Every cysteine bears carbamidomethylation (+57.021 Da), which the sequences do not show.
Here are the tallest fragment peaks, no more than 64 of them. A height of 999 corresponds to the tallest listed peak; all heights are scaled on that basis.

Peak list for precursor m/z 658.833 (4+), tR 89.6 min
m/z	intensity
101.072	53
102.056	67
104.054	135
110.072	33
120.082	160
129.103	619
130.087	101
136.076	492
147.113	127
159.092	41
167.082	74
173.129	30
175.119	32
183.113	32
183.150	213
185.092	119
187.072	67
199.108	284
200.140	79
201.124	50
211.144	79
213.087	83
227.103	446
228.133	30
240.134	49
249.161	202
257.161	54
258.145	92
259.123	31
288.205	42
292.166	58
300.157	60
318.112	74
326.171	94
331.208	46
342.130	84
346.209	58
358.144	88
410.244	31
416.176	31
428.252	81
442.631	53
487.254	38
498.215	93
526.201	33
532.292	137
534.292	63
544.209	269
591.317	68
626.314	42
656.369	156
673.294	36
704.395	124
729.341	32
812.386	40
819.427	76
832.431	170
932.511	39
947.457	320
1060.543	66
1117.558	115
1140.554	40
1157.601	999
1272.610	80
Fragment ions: 147.113 = y1+ +K | 346.209 = y3+ +AQ | 532.292 = y4+ +W | 832.431 = y7+ +GDK | 947.457 = y8+ +D | 1060.543 = y9+ +I | 1157.601 = y10+ +P | 1272.610 = y11+ +D | 534.292 = b4+ | 591.317 = b5+ +G | 704.395 = b6+ +L | 932.511 = b8+ +LD | 129.103 = y1-H2O+ | 130.087 = y1-NH3+ | 257.161 = y2-H2O+ | 258.145 = y2-NH3+ | 1140.554 = y10-NH3+ | 249.161 = a2+ | 183.150 = int(PI-CO) | 185.092 = int(DP-CO) | 187.072 = int(EG) | 199.108 = int(PE-CO) | 211.144 = int(PI) | 213.087 = int(DP) | 227.103 = int(PE) | 292.166 = int(YK) | 300.157 = int(EGL) | 318.112 = int(MAD) | 326.171 = int(LDP) | 342.130 = int(DPE) | 358.144 = int(PEM) | 416.176 = int(DGDK) | 428.252 = int(KEGL) | 544.209 = int(PEMAD) | 626.314 = int(PIDGDK) | 101.072 = immonium Q | 102.056 = immonium E | 104.054 = immonium M | 136.076 = immonium Y | 159.092 = immonium W
Likeliest peptide: LYKEGLLDPEMADPIDGDKWAQK, 99%
PTMs: none
Elemental formula: C118H182N28O38S
Explained intensity: 82%
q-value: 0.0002
Protein match: Extracellular solute-binding protein (HMPREF9195_01649, A0AA87TEN7)
Position in protein: 266-288
Precursor neutral mass: 2631.303 Da
Order not shown by the fragments: L1-E4, L7-D8, P9-A12, G17-K19, A21-Q22

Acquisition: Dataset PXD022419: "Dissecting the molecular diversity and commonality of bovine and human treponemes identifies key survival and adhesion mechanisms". enzyme=trypsin. MS/MS acquired on Q Exactive.